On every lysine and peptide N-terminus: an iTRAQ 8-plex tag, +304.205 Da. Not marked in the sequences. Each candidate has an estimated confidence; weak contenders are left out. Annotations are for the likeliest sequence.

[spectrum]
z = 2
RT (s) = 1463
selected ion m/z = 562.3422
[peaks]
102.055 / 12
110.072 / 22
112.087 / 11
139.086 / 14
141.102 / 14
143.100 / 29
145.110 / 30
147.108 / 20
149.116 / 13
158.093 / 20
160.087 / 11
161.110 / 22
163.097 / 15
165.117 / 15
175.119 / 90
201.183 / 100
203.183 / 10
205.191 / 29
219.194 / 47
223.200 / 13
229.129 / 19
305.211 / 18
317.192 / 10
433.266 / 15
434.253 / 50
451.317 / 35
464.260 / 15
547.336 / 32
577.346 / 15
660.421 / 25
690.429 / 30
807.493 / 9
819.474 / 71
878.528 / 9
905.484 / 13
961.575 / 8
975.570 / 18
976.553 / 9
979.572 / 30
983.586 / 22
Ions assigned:
175.119 y1
317.192 y3
464.260 y4
577.346 y5
690.429 y6
434.253 b1
547.336 b2
660.421 b3
807.493 b4
878.528 b5
158.093 y1-NH3
229.129 y2-NH3
102.055 imm E
112.087 imm R-NH3
305.211 cleaved tag
Best candidate: ELIFAAR
Chance of being right: 0.99
Mods: only the fixed ones | Elemental formula: C45[13C]7H86N13[15N]O13 | Precursor mass error: -0.5 ppm | Intensity explained: 37% | Organism: Acanthochromis polyacanthus | Residues the ladder does not order: none

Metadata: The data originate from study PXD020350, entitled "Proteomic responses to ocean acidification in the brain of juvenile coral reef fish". Organism(s): Acanthochromis polyacanthus. Sample conditions: material: whole brain; time: juvenile, 5 weeks old; extract: protein, tryptic peptides, SCX fractionated; mixed channels: control and elevated CO2 (short-term, long-term, inter-generational) for sensitive and tolerant parental phenotypes. Enzymatic digestion was performed using trypsin. Tandem mass spectra were obtained on Q Exactive HF.